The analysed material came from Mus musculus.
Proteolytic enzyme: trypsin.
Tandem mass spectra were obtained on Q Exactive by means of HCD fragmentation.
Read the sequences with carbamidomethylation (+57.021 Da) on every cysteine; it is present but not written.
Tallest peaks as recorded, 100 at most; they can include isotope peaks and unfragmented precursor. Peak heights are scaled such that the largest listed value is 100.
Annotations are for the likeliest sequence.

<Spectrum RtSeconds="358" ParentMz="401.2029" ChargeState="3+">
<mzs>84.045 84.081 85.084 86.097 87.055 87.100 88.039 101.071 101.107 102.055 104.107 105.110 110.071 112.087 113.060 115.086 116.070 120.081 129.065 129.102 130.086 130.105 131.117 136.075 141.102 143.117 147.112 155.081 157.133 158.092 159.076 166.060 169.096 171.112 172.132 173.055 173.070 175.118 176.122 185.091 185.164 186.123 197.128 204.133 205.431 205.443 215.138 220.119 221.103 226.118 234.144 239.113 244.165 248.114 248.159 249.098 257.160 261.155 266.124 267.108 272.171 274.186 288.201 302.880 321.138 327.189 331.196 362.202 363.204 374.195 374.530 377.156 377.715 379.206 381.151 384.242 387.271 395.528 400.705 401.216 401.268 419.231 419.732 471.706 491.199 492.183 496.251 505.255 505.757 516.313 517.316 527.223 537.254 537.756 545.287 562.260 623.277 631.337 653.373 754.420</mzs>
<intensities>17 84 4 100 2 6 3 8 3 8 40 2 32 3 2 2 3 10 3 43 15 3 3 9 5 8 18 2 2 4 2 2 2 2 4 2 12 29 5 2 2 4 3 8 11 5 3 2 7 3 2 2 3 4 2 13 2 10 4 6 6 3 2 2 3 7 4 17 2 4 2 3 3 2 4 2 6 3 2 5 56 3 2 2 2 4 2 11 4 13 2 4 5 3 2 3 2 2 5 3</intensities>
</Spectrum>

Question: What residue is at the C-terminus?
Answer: Arginine, i.e. R.

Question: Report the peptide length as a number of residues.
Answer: Residue count: 10.

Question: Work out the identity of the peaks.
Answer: 175.118 -> y1, 274.186 -> y2, 387.271 -> y3, 516.313 -> y4, 653.373 -> y5, 327.189 -> y5^2, 754.420 -> y6, 377.715 -> y6^2, 537.254 -> y9^2, 186.123 -> b2, 158.092 -> y1-17, 257.160 -> y2-17, 505.255 -> y9-64^2, 169.096 -> b2-17, 101.107 -> a1, 395.528 -> precursor-17^3, 84.045 -> immonium E-18, 84.081 -> immonium K-17, 86.097 -> immonium L/I, 88.039 -> immonium D, 102.055 -> immonium E, 110.071 -> immonium H, 112.087 -> immonium R-17, 85.084 -> immonium K-17+i, 87.100 -> immonium L/I+i, 176.122 -> y1+i, 505.757 -> y9-64^2+i, 517.316 -> y4+i, 537.756 -> y9^2+i

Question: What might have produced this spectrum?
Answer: KGDM(+15.99)THELVR
Assignment confidence: 0.99

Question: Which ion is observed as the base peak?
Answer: The ion at m/z 86.097 is immonium L/I, corresponding to the immonium ion of leucine or isoleucine.

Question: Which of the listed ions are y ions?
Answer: y1, y2, y3, y4, y5, y6 and y9.